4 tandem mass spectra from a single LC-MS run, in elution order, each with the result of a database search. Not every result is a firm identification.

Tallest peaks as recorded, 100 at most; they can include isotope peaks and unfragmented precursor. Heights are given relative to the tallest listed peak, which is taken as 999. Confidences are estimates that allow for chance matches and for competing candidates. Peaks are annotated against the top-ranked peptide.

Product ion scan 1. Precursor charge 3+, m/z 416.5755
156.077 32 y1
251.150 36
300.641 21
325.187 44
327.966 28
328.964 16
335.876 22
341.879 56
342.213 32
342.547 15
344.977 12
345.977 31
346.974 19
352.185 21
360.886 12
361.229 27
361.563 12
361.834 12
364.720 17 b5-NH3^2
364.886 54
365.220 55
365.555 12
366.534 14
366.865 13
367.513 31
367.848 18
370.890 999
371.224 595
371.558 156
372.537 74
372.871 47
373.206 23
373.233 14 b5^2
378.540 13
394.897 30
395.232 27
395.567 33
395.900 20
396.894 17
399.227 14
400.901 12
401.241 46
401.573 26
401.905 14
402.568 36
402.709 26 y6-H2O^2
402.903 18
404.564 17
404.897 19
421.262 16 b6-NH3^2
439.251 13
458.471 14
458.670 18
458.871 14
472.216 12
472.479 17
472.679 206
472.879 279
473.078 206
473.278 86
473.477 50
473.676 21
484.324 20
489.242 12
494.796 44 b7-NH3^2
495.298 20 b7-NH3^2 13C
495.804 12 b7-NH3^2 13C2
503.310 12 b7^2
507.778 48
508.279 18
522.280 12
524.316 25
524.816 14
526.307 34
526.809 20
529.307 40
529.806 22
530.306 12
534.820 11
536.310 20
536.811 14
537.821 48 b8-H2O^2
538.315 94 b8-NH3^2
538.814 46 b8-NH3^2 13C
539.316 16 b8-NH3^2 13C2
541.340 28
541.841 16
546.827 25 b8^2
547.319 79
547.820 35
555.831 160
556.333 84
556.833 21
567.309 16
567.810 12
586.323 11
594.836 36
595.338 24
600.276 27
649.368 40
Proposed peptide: RRIYRIFSH
P(correct): 80%
Runners-up: other, probability 20%
Measured neutral mass: 1246.705 Da

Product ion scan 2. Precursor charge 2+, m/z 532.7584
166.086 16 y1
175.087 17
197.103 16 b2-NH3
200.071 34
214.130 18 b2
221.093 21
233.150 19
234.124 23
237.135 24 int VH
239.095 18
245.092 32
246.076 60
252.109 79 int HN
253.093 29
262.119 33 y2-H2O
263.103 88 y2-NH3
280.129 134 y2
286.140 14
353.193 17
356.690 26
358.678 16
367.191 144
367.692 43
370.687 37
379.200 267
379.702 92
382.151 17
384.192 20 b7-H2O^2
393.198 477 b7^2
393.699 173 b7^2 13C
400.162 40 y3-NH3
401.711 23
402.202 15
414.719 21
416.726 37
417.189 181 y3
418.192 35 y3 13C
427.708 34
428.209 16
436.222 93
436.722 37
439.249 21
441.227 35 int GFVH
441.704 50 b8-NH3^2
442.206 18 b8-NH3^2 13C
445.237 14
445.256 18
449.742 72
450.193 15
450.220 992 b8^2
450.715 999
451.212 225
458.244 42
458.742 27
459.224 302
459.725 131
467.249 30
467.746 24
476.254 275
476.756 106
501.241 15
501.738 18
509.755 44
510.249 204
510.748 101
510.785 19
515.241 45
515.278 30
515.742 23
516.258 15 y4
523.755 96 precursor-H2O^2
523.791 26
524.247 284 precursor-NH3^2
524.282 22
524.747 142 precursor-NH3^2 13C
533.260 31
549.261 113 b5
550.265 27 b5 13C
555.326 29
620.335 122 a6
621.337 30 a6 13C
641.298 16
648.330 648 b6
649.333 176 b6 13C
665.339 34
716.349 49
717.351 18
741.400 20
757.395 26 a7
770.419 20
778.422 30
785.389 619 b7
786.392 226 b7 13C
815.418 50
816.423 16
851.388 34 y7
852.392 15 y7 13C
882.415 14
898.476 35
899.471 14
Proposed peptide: GRMGFVHNF
P(correct): 99%
Bond coverage: 5 of 8 | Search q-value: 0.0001 | Protein's organism: Homo sapiens | Measured neutral mass: 1063.502 Da

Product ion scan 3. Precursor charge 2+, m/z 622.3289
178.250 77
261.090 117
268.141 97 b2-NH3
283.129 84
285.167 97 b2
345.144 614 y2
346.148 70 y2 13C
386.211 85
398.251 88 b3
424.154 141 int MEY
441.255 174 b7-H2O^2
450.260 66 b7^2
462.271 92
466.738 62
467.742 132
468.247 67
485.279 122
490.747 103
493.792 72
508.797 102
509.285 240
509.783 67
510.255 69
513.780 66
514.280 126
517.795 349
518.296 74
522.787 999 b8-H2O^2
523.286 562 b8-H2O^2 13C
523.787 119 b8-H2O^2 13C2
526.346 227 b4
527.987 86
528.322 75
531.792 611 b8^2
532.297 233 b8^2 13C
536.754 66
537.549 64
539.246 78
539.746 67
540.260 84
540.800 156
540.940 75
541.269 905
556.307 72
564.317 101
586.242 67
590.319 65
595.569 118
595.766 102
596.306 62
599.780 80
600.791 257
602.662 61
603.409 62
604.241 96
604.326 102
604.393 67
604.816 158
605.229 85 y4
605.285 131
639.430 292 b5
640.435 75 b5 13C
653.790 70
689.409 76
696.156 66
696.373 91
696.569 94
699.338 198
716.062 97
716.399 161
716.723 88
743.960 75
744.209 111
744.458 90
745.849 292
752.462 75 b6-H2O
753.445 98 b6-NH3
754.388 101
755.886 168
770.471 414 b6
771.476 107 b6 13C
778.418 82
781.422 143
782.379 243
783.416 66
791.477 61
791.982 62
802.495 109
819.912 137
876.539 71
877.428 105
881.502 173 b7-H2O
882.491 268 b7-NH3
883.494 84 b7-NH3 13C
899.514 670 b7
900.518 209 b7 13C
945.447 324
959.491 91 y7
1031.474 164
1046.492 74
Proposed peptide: QRLKIMEYY
P(correct): 99%
Bond coverage: 7 of 8 | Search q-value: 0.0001 | Measured neutral mass: 1242.643 Da

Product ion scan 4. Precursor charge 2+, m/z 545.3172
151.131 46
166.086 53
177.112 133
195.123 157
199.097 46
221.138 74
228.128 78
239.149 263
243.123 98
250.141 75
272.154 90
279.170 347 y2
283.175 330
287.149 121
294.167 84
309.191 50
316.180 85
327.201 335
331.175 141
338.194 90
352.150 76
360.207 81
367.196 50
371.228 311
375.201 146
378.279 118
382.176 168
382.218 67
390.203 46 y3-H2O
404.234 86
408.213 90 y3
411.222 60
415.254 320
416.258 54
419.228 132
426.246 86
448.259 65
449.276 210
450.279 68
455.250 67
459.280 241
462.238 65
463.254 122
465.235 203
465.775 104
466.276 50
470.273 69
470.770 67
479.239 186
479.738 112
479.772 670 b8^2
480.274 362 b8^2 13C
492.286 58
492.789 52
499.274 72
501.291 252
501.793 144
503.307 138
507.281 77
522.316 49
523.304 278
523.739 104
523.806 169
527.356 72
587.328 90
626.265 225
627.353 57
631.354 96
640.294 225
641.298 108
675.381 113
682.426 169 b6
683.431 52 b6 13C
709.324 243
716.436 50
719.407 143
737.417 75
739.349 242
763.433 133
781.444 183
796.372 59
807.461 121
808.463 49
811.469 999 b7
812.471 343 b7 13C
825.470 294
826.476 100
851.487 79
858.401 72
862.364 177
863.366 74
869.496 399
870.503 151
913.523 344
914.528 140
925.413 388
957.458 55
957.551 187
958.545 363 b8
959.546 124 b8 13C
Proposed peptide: LARDLLEFL
P(correct): 35%
Runners-up: RLLDALEFL, probability 25%; other, probability 40%
Different peptides fit this precursor.
Measured neutral mass: 1088.620 Da

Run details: Organism: Homo sapiens. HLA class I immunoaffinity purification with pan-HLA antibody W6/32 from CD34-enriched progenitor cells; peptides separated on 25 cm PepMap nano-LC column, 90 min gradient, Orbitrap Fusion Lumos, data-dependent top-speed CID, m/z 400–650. The sample: material: CD34-enriched hematopoietic progenitor cells from mobilized blood; clinical group: benign (no hematological malignancy); extract: HLA class I peptides (W6/32 immunoaffinity); method: nano-LC-MS/MS, Orbitrap Fusion Lumos, CID, positive. Data were acquired on peptides that had not been treated with a protease. The method of fragmentation was CID.